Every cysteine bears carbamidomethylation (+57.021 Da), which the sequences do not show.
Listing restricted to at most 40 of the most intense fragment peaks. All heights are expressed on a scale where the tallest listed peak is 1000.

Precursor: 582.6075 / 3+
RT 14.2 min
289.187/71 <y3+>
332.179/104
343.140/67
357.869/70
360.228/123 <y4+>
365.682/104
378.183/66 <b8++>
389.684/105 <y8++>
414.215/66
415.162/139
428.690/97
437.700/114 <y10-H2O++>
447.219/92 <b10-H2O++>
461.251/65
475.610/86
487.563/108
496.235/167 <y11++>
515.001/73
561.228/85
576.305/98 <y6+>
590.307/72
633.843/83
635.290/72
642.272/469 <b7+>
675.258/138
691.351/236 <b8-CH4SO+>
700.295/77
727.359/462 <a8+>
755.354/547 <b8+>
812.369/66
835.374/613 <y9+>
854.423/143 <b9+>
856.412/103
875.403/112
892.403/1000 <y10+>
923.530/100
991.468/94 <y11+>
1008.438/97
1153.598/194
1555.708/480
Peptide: TM[Oxidation]GHAGAIVGGSDDTAAAK - high, 90%
Molecular formula: C70H116N22O28S
Mass error: -2.5 ppm
Intensity explained: 62%
Taxon: Flavobacterium johnsoniae

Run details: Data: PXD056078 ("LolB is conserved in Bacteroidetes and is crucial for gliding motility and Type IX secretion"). The sample was obtained from Flavobacterium johnsoniae. Enzymatic digestion was performed using trypsin. Spectra from timsTOF Pro.